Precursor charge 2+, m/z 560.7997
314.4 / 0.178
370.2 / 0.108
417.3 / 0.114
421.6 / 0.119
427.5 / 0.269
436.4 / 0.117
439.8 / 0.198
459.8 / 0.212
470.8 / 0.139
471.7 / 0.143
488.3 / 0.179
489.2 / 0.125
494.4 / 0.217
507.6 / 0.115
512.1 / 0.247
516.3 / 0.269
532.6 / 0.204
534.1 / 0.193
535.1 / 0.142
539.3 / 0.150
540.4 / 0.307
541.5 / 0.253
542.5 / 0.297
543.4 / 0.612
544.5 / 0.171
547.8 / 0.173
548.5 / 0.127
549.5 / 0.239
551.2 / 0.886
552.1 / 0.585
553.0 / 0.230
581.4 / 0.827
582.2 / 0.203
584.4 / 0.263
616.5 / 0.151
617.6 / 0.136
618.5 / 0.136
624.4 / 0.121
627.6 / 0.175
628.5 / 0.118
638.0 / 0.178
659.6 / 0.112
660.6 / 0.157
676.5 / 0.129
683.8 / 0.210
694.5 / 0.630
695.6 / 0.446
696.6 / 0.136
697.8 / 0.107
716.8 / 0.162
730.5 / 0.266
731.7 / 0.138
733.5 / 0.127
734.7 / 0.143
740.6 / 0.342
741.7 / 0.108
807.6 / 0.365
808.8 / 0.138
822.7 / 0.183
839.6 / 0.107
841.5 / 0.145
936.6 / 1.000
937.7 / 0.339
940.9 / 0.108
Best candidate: LAELLSSMEK
Certainty: secure, 99%
Molecular formula: C48H85N11O17S
Monoisotopic mass: 1119.5846 Da
Precursor error: +0.3 ppm
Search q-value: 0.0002
Precursor neutral mass: 1119.585 Da
Annotated peaks: b3 (314.4) | b4 (427.5) | y4 (494.4) | b5 (540.4) | y5 (581.4) | y5 isotope (582.2) | b6 (627.6) | y6-H2O (676.5) | y6 (694.5) | y7 (807.6) | y7 isotope (808.8) | y8 (936.6) | y8 isotope (937.7)

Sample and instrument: The sample is from Selaginella moellendorffii. Sample conditions: run type: fraction series; material: green tissue; extract: native protein extract, size exclusion chromatography; fraction: SEC fraction 03. Enzyme used for proteolysis: trypsin. Tandem mass spectra were obtained on Orbitrap Fusion Lumos. The fragment scans are low resolution (about ±0.5 m/z).